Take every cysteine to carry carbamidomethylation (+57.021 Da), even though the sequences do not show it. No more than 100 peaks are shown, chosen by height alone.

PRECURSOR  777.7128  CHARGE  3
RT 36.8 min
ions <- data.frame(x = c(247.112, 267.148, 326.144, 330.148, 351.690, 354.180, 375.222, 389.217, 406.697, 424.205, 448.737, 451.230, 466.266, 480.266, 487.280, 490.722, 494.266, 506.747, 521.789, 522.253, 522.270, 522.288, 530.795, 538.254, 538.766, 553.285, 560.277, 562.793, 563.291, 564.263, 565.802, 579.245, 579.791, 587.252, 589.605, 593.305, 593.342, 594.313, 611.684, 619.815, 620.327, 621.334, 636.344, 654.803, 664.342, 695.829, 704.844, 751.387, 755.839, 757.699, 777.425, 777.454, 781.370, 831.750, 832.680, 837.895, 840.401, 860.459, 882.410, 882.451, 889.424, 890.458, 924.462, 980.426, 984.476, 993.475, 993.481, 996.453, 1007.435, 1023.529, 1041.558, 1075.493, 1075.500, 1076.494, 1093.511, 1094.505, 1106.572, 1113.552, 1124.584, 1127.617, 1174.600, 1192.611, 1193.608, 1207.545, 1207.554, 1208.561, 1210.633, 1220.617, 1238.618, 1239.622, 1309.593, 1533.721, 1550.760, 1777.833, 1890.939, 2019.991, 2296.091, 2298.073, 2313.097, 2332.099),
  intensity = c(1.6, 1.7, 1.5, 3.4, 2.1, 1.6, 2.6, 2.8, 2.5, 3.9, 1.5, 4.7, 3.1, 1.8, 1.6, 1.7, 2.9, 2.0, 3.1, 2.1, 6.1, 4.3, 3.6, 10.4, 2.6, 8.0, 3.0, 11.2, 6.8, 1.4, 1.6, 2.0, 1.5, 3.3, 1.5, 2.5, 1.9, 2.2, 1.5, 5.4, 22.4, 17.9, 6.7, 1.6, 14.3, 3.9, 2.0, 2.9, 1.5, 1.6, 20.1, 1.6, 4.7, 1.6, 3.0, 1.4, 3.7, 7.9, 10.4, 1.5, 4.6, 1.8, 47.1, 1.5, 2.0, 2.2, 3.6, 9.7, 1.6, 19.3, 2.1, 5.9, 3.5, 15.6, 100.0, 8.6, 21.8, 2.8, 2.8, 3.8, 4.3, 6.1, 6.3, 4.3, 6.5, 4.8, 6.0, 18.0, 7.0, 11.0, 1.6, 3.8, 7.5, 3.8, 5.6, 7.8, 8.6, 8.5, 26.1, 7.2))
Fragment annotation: y3 451.230 | y6 781.370 | y7 882.410 | y8 996.453 | y9 1093.511 | y10 1207.554 | y11²⁺ 654.803 | b5 522.270 | b6 593.305 | b7 664.342 | b8²⁺ 389.217 | b9 924.462 | b10 1023.529 | b11 1124.584 | b11²⁺ 562.793 | b12 1238.618 | b12²⁺ 619.815 | b15 1550.760 | y9-H2O 1075.500 | y9-NH3 1076.494 | y9-H2O²⁺ 538.254 | y12-NH3²⁺ 695.829 | y17-H2O 1890.939 | b9-CH4SO 860.459 | b11-H2O 1106.572 | b12-H2O 1220.617 | a7 636.344 | a12 1210.633 | int. M[+15.9949]V 247.112 | int. NPN 326.144 | b11²⁺+i 563.291 | y10+i 1208.561
Hits:
- LGDHVAAIM[+15.9949]VTNPNTCGLFER [0.99]
Calculated monoisotopic mass: 2330.1147 Da
Explained intensity: 56%
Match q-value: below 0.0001
Protein: Probable glycine dehydrogenase (decarboxylating) subunit 2 (gcvPB, Q9A354)
Protein positions: 230-250
Order not fixed by the main ion series: L1-V5, C16-L18, F19-R21

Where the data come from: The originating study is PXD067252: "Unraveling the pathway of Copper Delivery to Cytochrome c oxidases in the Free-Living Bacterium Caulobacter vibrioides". Sampled organism(s): Caulobacter vibrioides NA1000. Sample details: strain: NA1000; material: whole cells. Digest: trypsin. Instrument of acquisition: timsTOF Pro.